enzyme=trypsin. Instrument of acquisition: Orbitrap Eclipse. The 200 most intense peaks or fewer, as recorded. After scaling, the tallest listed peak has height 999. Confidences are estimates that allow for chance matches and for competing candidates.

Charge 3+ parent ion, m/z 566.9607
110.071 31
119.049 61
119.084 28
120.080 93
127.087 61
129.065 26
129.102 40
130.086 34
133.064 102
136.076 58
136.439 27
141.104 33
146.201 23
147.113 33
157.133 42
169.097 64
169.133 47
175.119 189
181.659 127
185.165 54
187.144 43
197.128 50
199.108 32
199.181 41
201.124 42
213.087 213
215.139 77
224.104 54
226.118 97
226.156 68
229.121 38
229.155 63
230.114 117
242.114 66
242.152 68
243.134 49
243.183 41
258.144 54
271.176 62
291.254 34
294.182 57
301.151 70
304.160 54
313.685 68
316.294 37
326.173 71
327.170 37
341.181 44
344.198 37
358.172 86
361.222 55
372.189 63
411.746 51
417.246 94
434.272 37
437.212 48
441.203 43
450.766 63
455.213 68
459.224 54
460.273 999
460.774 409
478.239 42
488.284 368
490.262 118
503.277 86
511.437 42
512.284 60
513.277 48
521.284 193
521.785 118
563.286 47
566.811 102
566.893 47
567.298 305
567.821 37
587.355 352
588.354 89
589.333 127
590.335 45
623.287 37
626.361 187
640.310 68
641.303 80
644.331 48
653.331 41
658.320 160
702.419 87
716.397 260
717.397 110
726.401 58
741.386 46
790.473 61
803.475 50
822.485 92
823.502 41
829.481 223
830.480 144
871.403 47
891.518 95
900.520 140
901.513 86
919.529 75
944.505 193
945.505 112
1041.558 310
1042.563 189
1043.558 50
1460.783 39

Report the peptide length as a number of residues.
16 residues in total.

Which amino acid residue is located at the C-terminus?
Arginine (R).

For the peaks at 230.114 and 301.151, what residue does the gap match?
The interval measures 71.037 and matches alanine (A), residue mass 71.037.

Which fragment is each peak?
175.119 (y1 +R); 304.160 (y2 +E); 417.246 (y3 +I); 488.284 (y4 +A); 587.355 (y5 +V); 294.182 (y5 2+); 716.397 (y6 +E); 829.481 (y7 +L); 944.505 (y8 +D); 1041.558 (y9 +P); 521.284 (y9 2+); 230.114 (b2 +TQ); 301.151 (b3 +A); 372.189 (b4 +A); 459.224 (b5 +S); 658.320 (b7 +QA); 512.284 (y9-H2O 2+); 213.087 (b2-NH3); 640.310 (b7-H2O); 326.173 (int(PDL)); 358.172 (int(QAAS)); 455.213 (int(PDLE)); 521.785 (y9 2+ isotope); 588.354 (y5 isotope); 717.397 (y6 isotope); 830.480 (y7 isotope); 945.505 (y8 isotope); 1042.563 (y9 isotope); 1043.558 (y9 2nd isotope)

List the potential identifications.
- TQAASQAPDLEVAIER, very high, 99%

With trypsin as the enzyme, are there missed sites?
None present.

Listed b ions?
b2, b3, b4, b5 and b7.

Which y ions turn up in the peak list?
y1, y2, y3, y4, y5, y6, y7, y8 and y9.

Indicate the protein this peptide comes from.
Probable cytoplasmic peptidase PepQ (pepQ, I6YDN6), residues 62 to 77.